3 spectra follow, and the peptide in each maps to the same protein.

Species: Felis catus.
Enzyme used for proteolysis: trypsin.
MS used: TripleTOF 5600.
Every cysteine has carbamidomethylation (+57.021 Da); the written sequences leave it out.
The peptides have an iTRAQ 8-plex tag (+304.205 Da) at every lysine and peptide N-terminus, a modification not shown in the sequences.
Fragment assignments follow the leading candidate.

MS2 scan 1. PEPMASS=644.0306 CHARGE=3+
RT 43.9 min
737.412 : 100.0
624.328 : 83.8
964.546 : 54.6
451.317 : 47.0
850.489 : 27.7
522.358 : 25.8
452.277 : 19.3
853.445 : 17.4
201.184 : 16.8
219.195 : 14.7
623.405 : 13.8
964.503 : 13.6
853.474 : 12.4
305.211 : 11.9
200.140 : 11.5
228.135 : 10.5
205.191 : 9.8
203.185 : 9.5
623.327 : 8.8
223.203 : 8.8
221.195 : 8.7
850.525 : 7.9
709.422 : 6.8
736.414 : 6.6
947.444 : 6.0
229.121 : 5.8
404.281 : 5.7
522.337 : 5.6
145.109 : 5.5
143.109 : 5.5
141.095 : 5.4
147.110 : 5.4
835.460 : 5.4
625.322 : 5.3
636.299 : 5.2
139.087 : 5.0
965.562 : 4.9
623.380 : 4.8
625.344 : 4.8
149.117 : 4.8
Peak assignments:
* 737.412 = b(4)
* 624.328 = b(3)
* 964.546 = b(6)
* 451.317 = y(1)
* 850.489 = b(5)
* 522.358 = y(2)
* 452.277 = b(1)
* 853.445 = y(5)
* 623.405 = y(3)
* 305.211 = cleaved tag
* 200.140 = int LN-CO
* 228.135 = int LN
* 835.460 = y(5)-H2O
Candidate: FGDLLNIDDTAK
ID confidence: confident, 99%

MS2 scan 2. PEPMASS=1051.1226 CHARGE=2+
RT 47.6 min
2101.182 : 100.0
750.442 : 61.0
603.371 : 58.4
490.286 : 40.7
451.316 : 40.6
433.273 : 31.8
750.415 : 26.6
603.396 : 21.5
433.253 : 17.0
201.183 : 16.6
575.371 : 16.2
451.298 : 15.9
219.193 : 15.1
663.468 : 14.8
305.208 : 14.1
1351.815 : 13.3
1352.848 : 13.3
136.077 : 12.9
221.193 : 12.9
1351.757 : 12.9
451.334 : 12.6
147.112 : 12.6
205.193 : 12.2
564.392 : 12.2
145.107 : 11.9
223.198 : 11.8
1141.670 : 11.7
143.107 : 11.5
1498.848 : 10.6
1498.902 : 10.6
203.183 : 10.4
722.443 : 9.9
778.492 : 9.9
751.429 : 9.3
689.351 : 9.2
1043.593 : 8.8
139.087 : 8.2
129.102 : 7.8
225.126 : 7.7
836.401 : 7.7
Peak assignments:
* 750.442 = b(4)
* 603.371 = b(3)
* 490.286 = b(2)
* 451.316 = y(1)
* 433.273 = b(1)
* 575.371 = a(3)
* 663.468 = y(3)
* 1351.815 = y(9)
* 136.077 = immonium Y
* 564.392 = y(2)
* 1141.670 = y(7)
* 1498.902 = y(10)
* 722.443 = a(4)
* 778.492 = y(4)
* 689.351 = int PITYVD
Candidate: QGIFPITYVDVIK
ID confidence: confident, 99%

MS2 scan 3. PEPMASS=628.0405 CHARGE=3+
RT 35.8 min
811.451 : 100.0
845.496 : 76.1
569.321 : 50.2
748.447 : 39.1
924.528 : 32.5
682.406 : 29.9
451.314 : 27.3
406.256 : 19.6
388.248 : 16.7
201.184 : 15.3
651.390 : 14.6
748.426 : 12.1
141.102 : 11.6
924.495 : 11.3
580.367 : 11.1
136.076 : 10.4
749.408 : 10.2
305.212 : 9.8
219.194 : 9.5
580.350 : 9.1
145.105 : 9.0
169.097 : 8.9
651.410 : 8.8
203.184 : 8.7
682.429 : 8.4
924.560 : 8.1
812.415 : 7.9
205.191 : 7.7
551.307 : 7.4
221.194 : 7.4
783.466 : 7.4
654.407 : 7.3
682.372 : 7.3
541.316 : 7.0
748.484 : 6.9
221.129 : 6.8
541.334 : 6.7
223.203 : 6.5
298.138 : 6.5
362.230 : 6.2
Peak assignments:
* 811.451 = b(4)
* 845.496 = y(5)
* 569.321 = b(2)
* 748.447 = y(4)
* 924.528 = b(5)
* 682.406 = b(3)
* 451.314 = y(1)
* 406.256 = b(1)
* 651.390 = y(3)
* 141.102 = int PA-CO
* 580.367 = y(2)
* 136.076 = immonium Y
* 305.212 = cleaved tag
* 169.097 = int PA
* 551.307 = b(2)-H2O
* 654.407 = a(3)
* 541.334 = a(2)
* 298.138 = int PAE
Candidate: TYIELLPPAEK
ID confidence: confident, 99%

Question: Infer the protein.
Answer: Sorbin and SH3 domain containing 1 (SORBS1, A0ABI7WUS8).

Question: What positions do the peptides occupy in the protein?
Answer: FGDLLNIDDTAK (953-964), TYIELLPPAEK (1021-1031), QGIFPITYVDVIK (1091-1103).

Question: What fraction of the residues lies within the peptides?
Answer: 2%, that is 36 of 1488 residues.